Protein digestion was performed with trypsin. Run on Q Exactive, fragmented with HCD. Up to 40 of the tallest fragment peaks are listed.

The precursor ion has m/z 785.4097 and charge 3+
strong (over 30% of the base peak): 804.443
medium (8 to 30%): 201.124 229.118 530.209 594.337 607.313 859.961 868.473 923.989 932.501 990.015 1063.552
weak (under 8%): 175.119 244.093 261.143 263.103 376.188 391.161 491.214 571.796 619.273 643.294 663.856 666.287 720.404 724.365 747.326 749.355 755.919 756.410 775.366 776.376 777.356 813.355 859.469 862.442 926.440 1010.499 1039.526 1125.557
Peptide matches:
* DLFDQQPALIAPGGNAYTHR[+14.0157]R (confidence 75%)
Observed mass: 2353.207 Da
What each peak is: y15^2 (804.443), a2 (201.124), y18^2 (990.015), y16^2 (868.473), b2 (229.118), y11^2 (607.313), y17^2 (932.501), y17-NH3^2 (923.989), y16-NH3^2 (859.961), y19^2 (1063.552), y12^2 (663.856), y1 (175.119), y10^2 (571.796), b9-H2O (1010.499), b6 (747.326), internal-FDQ (391.161), b3 (376.188), b4 (491.214), y14^2 (755.919), internal-DQ (244.093), y10-NH3 (1125.557), b5 (619.273), y13^2 (720.404), y16-H2O^2 (859.469), internal-FD (263.103)